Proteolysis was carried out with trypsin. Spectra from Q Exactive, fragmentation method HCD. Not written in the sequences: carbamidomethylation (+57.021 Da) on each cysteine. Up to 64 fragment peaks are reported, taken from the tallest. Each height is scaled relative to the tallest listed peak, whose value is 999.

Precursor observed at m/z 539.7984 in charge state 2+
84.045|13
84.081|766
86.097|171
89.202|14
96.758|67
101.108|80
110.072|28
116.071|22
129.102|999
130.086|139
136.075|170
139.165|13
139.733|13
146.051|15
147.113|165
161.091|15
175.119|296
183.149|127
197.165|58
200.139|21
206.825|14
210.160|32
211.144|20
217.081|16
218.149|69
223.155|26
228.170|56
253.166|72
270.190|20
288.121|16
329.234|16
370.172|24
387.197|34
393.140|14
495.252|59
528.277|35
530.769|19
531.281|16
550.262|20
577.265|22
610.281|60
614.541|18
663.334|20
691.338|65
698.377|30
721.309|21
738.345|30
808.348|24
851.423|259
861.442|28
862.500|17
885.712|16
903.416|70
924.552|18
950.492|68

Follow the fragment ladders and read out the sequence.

At charge 2+, a precursor m/z of 539.7984 gives a neutral mass of 1077.582 Da.

y ions: C-terminus first, starting mass water plus a proton (19.018):
y1 147.113: +128.095 = K
y2 218.149: +71.036 = A
y4 495.252: +277.103 = perhaps N + Y (order unknown)
y5 610.281: +115.029 = D
y6 738.345: +128.064 = Q
y7 851.423: +113.078 = L/I
y8 950.492: +99.069 = V
Last y ion to whole peptide (MH+): 128.10 = K

The b series goes from the N-terminus, and its starting value is a proton (1.007):
b2 228.170: +227.163 = perhaps K + V (order unknown)
b(n) 698.377: +470.207 = an unassigned stretch
b(n) 861.442: +163.065 = Y
Remaining mass between the last b ion and MH+ - H2O: 199.14 = perhaps A + K (order unknown)

The complement of y 495.252 lies 114.03 from b 698.377: N

So the match is KVLQDNYAK, and its mass works out to 1077.582 Da. The mass differences alone cannot distinguish L from I.

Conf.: high, 99%
Assigned peaks:
147.113 → y1 +K
218.149 → y2 +A
495.252 → y4 +NY
610.281 → y5 +D
738.345 → y6 +Q
851.423 → y7 +L
950.492 → y8 +V
228.170 → b2 +KV
698.377 → b6
861.442 → b7 +Y
129.102 → y1-H2O
130.086 → y1-NH3
200.139 → y2-H2O
721.309 → y6-NH3
210.160 → b2-H2O
211.144 → b2-NH3
101.108 → a1
531.281 → precursor-NH3++
393.140 → internal DNY
84.045 → imm(Q-NH3)
84.081 → imm(K-NH3)
86.097 → imm(L/I)
136.075 → imm(Y)